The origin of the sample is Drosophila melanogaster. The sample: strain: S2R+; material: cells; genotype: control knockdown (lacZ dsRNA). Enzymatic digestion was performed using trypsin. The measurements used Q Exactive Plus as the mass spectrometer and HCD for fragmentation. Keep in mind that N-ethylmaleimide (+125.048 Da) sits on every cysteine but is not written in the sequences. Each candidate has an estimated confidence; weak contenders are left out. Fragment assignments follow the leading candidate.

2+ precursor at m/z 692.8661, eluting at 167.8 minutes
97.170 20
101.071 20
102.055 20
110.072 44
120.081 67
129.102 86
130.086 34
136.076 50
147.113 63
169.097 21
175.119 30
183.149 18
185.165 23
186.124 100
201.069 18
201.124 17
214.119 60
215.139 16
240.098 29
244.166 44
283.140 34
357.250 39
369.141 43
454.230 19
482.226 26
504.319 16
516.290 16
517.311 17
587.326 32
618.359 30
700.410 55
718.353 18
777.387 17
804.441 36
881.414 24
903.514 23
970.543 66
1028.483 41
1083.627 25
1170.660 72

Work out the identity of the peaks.
y1 +K at 147.113, y3 +PI at 357.250, y4 +F at 504.319, y6 +HY at 804.441, y7 +V at 903.514, b2 +[Gln->pyro-Glu]-QQ at 240.098, b3 +E at 369.141, b4 +I at 482.226, b6 +VH at 718.353, b7 +Y at 881.414, b8 +F at 1028.483, y1-18 at 129.102, y1-17 at 130.086, a4 at 454.230, imm Q at 101.071, imm E at 102.055, imm H at 110.072, imm F at 120.081, imm Y at 136.076

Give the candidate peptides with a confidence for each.
[Gln->pyro-Glu]-QQEIVHYFPIK
Confidence: almost certain, 99%

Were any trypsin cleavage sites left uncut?
Zero.

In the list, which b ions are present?
b2, b3, b4, b6, b7 and b8.

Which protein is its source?
Transcription initiation factor TFIID subunit 2 (Taf2, Q24325), residues 429 to 439.